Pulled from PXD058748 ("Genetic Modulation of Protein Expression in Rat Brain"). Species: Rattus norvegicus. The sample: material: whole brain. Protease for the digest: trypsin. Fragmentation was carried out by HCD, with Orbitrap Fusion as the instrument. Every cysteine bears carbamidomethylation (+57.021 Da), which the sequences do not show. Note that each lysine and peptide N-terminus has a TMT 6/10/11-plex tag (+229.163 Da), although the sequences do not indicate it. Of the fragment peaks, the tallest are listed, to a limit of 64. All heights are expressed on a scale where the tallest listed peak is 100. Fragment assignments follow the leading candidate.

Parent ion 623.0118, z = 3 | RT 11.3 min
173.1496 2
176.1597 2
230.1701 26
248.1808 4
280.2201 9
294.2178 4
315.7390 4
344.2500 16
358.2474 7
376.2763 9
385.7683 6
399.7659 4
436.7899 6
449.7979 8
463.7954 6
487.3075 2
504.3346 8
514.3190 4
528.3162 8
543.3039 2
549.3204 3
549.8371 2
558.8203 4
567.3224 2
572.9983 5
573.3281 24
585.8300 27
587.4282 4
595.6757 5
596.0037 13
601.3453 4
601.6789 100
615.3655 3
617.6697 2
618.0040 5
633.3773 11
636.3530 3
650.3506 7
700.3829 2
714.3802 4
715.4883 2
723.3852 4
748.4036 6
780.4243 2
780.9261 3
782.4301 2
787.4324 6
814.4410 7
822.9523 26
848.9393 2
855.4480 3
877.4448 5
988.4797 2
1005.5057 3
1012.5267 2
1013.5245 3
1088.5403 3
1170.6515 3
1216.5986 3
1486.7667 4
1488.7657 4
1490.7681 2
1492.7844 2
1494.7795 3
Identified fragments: {"y1 +K": 376.2763, "y2 +Q": 504.3346, "y3 +E": 633.3773, "y4 +D": 748.4036, "y5 +E": 877.4448, "y6 +Q": 1005.5057, "b1 +K": 587.4282, "b1(2+)": 294.2178, "b2 +Q": 715.4883, "b2(2+)": 358.2474, "y2-NH3": 487.3075, "y3-H2O": 615.3655, "y6-NH3": 988.4797, "y7-CH4SO": 1088.5403, "y8-CH4SO": 1216.5986, "b6-CH4SO": 1170.6515, "parent-CH4SO(3+)": 601.6789, "tag ion": 230.1701}
First choice: KQM(+15.99)QEDEQK
Estimated probability: 90%
Theoretical neutral mass: 1866.0125 Da | Precursor mass error: +0.5 ppm | Matched intensity: 43% | Bond coverage: 8 of 8 | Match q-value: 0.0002 | Observed mass: 1866.014 Da | Order not shown by the fragments: none